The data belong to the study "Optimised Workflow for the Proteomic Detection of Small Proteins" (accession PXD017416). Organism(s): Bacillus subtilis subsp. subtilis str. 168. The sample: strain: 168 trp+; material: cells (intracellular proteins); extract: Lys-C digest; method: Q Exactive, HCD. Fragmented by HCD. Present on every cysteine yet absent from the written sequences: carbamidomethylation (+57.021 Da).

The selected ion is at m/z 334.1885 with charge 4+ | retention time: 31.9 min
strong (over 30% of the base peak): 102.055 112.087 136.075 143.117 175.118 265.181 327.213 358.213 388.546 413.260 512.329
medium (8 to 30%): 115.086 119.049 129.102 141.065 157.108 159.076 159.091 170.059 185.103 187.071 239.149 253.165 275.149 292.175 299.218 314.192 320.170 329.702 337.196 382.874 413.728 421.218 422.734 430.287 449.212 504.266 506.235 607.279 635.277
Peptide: GIRYEGEVVRR 99%
Theoretical neutral mass: 1332.7262 Da | Precursor mass error: -1.0 ppm | Explained intensity: 80% | Backbone bonds with an ion: 8 of 10 | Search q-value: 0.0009 | Neutral mass: 1332.725 Da
Ion assignments:
175.118  y1
430.287  y3
265.181  y4++
329.702  y5++
358.213  y6++
422.734  y7++
504.266  y8++
388.546  y9+++
327.213  b3
157.108  y1-H2O
314.192  y2-NH3
413.260  y3-NH3
512.329  y4-NH3
413.728  y7-H2O++
143.117  a2
299.218  a3
159.076  internal-EG-CO
187.071  internal-EG
292.175  internal-RY-CO
320.170  internal-RY
449.212  internal-RYE
506.235  internal-RYEG
102.055  Imm-E
112.087  Imm-R-NH3
136.075  Imm-Y